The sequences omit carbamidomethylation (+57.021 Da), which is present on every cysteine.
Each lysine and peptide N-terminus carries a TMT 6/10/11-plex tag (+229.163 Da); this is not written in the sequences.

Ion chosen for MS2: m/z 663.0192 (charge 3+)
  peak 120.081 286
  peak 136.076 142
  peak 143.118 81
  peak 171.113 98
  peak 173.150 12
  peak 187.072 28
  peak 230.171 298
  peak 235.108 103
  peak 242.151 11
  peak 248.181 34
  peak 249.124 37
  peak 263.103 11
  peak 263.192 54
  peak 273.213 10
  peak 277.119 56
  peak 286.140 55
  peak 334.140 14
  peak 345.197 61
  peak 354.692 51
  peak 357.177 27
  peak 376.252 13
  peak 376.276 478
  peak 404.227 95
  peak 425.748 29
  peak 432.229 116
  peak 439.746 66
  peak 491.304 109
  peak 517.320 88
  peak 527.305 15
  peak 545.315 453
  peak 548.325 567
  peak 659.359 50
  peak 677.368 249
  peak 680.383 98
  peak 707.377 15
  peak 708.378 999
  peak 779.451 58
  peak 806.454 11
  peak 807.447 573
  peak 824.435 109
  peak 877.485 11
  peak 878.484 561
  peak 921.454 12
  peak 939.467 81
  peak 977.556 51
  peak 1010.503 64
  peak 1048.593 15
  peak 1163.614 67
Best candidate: DSLYVAVADFEGDK
Confidence: almost certain, 99%
Other candidates: n/a
PTMs: only the fixed ones; Monoisotopic mass: 1986.0352 Da; Cleavages seen: 13 of 13; Protein: SH3 and PX domain-containing protein 2B (SH3PXD2B, A1X283); Location: 852-865; Organism: Homo sapiens
Peak identities: 376.276 y1, 491.304 y2, 548.325 y3, 677.368 y4, 824.435 y5, 939.467 y6, 1010.503 y7, 345.197 b1, 432.229 b2, 545.315 b3, 708.378 b4, 807.447 b5, 878.484 b6, 977.556 b7, 1048.593 b8, 1163.614 b9, 659.359 y4-H2O, 921.454 y6-H2O, 527.305 b3-H2O, 517.320 a3, 680.383 a4, 779.451 a5, 143.118 internal VA-CO, 171.113 internal VA, 187.072 internal AD, 235.108 internal DF-CO, 242.151 internal AVA, 249.124 internal FE-CO, 263.103 internal DF, 277.119 internal FE, 286.140 internal VAD, 334.140 internal ADF, 357.177 internal AVAD, 120.081 imm. F, 136.076 imm. Y, 230.171 whole tag

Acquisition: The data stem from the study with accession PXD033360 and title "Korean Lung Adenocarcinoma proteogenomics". The biological material was derived from Homo sapiens. Sample conditions: material: lung tissue; clinical group: never-smoker lung adenocarcinoma without EGFR or ALK alteration; extract: tryptic peptides, high-pH reversed-phase fraction, global proteome; fraction: 6. The proteins had been digested by trypsin. Mass spectrometer Q Exactive, fragmentation HCD.